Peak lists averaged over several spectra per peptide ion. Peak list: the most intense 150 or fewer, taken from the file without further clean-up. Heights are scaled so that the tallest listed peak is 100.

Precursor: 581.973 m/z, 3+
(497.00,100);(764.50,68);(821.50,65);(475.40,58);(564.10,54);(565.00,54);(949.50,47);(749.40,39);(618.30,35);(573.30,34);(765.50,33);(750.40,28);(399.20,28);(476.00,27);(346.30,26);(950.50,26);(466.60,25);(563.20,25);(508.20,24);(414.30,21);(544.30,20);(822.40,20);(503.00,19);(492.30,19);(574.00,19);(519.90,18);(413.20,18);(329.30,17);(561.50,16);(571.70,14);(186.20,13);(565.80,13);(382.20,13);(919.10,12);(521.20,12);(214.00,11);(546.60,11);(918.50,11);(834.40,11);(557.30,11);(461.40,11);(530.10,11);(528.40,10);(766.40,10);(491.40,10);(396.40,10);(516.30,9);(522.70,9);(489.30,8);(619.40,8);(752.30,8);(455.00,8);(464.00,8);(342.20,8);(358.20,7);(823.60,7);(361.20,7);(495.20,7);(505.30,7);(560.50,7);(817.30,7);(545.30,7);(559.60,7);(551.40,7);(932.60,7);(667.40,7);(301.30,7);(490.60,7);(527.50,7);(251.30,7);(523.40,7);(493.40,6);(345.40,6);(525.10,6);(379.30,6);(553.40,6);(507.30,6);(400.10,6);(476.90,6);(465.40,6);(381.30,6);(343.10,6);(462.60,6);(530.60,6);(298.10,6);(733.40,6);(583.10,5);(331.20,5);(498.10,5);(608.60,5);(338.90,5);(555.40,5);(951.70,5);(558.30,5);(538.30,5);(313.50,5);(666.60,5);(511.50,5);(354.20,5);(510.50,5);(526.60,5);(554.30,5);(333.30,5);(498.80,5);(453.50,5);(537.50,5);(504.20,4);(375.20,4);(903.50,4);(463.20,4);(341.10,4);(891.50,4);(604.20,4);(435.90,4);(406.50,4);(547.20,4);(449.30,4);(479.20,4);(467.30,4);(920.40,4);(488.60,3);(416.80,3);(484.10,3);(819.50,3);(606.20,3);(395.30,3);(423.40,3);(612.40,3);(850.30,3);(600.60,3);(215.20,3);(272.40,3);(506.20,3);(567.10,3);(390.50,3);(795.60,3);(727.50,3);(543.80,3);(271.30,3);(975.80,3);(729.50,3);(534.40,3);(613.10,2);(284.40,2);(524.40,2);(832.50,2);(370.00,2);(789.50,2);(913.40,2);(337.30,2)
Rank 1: MLPVC[+57.0215]PPGAGGLPPPQR
Match confidence: very strong
Not ruled out: none found
Mods: carbamidomethylation on C5; Elemental formula: C77H126N22O20S2; Intensity explained: 27%; Order taken from the database: M1-P3, V4-P7, G8-A9, G11-P13, P14-R17
Ion assignments:
- 342.20: b3
- 382.20: y3-H2O
- 475.40: y10^2
- 497.00: y4
- 498.10: y4 iso1
- 764.50: y7
- 765.50: y7 iso1
- 821.50: y8
- 822.40: y8 iso1
- 834.40: b8-H2O
- 949.50: y10
- 950.50: y10 iso1

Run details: The biological source of the sample is Rattus norvegicus. Ions fragmented via CID. Expect fragment mass errors of up to 0.5 m/z.